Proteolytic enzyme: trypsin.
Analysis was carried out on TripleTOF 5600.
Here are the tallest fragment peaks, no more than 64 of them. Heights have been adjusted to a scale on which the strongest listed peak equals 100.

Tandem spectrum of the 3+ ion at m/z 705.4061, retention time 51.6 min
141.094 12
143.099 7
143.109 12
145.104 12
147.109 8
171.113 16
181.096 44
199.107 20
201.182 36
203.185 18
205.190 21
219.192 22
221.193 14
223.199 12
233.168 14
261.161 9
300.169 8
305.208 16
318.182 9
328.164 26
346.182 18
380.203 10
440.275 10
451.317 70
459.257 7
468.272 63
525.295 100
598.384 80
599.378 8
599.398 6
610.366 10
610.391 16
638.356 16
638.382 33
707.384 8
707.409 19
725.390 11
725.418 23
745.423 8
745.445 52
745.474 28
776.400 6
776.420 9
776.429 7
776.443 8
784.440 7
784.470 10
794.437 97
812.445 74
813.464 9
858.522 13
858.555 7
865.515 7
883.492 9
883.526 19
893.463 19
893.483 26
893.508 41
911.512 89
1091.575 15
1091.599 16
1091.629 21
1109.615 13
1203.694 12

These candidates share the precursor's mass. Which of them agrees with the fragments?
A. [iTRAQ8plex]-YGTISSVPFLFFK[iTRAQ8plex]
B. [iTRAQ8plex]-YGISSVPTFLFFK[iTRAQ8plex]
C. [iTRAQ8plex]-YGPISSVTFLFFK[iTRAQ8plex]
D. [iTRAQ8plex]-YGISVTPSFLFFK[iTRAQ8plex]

B, [iTRAQ8plex]-YGISSVPTFLFFK[iTRAQ8plex]. b and y ions that find a matching peak: 7 for A, 12 for B, 7 for C and 9 for D.

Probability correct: 99%
Ion assignments:
int GI	171.113
int PT-H2O	181.096
int PT	199.107
int FL	261.161
a1	440.275
y1	451.317
int PTFL	459.257
b1	468.272
b2	525.295
y2	598.384
a3	610.391
b3	638.382
b4-H2O	707.409
b4	725.418
y3	745.445
b5-H2O	794.437
b5	812.445
y4	858.555
b6-H2O	893.508
b6	911.512
b8-H2O	1091.599
b8	1109.615
y7	1203.694